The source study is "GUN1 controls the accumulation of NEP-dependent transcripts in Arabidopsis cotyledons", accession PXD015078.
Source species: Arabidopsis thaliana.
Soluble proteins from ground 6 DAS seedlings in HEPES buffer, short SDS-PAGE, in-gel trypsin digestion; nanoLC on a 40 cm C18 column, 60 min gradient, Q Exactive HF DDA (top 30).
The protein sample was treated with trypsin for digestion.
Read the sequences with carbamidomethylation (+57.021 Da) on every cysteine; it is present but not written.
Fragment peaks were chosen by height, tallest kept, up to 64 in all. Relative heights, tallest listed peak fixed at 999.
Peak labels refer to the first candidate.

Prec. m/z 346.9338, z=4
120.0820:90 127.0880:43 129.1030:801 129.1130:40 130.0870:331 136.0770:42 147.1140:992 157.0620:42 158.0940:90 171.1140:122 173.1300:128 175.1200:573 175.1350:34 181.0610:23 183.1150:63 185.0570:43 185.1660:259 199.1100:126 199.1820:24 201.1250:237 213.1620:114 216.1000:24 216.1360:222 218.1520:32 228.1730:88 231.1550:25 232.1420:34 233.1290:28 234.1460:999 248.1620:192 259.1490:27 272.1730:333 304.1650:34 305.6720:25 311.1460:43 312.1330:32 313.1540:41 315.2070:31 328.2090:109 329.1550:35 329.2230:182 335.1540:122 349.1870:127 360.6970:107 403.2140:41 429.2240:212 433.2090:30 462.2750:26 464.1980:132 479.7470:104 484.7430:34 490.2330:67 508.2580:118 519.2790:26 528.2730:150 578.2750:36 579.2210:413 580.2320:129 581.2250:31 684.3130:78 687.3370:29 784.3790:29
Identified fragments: y1 +R = 175.1200, y2 +P = 272.1730, y5(2+) +YRE = 360.6970, y6(2+) +H = 429.2240, y7(2+) +T = 479.7470, b2 +KS = 216.1360, b5 +NPT = 528.2730, y1-17 = 158.0940, b2-17 = 199.1100, b3-17 = 313.1540, internal PTHYRE = 784.3790, R immonium = 129.1130, Y immonium = 136.0770
Possible peptides:
* KSNPTHYREPR, 99%
Modified residues: none | Chemical formula: C59H93N21O18 | Theoretical neutral mass: 1383.7007 Da | Precursor mass error: +3.9 ppm | Intensity explained: 24% | Bond coverage: 6 of 10 | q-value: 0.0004 | Observed mass: 1383.706 Da